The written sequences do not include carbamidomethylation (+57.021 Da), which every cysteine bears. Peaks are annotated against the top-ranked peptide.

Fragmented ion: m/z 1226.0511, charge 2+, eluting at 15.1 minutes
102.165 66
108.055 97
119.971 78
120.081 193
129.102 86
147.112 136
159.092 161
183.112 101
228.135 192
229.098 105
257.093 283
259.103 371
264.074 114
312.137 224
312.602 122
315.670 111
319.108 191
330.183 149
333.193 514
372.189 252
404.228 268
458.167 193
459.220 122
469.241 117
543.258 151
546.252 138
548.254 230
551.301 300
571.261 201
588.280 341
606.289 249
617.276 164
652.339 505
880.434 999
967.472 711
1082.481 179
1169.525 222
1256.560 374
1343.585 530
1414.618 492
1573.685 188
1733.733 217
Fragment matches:
880.434: y(7)
967.472: y(8)
1343.585: y(12)
333.193: y(2)
652.339: y(5)
1414.618: y(13)
1256.560: y(11)
259.103: b(3)
588.280: b(6)-H2O
551.301: y(4)
404.228: y(3)
372.189: b(4)
606.289: b(6)
548.254: int. PMTFA
1169.525: y(10)
120.081: Imm-F
228.135: int. NL
319.108: int. CSA
1082.481: y(9)
159.092: Imm-W
147.112: y(1)
459.220: b(5)
229.098: int. PM
129.102: y(1)-H2O
Match: GSNLSFICSAASSSDSPMTFAWK
Posterior probability: 99%
Mods: only the fixed ones; Chemical formula: C106H159N27O36S2; Calculated monoisotopic mass: 2450.0882 Da; Precursor mass error: -0.2 ppm; Cleavages seen: 16 of 22; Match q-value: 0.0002; Order not shown by the fragments: G1-N3, I7-A10, P17-M18

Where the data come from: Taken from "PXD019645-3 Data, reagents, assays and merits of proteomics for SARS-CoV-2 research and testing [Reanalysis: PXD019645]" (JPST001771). Sample conditions: material: cells. The sample was digested using trypsin. The measurements were made on Orbitrap Fusion Lumos.